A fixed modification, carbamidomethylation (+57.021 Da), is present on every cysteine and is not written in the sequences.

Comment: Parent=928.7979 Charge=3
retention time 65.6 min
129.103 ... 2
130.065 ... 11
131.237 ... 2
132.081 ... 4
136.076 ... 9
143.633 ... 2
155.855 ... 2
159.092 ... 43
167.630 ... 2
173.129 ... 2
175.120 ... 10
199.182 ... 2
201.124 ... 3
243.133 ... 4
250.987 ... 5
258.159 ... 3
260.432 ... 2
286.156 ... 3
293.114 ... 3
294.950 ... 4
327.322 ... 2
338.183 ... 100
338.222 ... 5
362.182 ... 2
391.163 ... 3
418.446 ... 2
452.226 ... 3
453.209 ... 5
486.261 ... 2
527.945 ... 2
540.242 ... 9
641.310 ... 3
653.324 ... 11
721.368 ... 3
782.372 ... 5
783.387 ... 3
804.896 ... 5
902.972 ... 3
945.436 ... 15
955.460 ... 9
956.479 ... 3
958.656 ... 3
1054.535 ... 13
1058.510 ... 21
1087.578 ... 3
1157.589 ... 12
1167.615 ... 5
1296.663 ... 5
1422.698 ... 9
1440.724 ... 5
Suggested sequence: FNEIHSLNVLEGSWVLYELSN(deam)YR at M+1 (confidence 0.90)
Modified residues: deamidation on N21; Matched intensity: 81%; Bonds covered: 16 of 22; Species: Homo sapiens
Fragment matches: 136.076 [immonium Y], 159.092 [immonium W], 173.129 [int SL-CO], 175.120 [y1], 201.124 [int SL], 243.133 [int EI], 258.159 [int WV-CO], 286.156 [int WV], 293.114 [int YE], 338.183 [y2], 391.163 [b3], 452.226 [int HSLN], 453.209 [y3], 540.242 [y4], 641.310 [b5], 653.324 [y5], 782.372 [y6], 804.896 [b14-H2O^2+], 945.436 [y7], 955.460 [b8], 1054.535 [b9], 1058.510 [y8], 1157.589 [y9], 1167.615 [b10], 1296.663 [b11], 1422.698 [b13-H2O], 1440.724 [b13]

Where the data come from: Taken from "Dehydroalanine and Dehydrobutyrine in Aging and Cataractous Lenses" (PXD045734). The sample analysed here came from Homo sapiens. Recorded for this sample: material: lens fiber cells; extract: urea-soluble fraction; lens region: inner nucleus. The proteins were cleaved with trypsin. The instrument in this experiment was Q Exactive; ions were fragmented by HCD.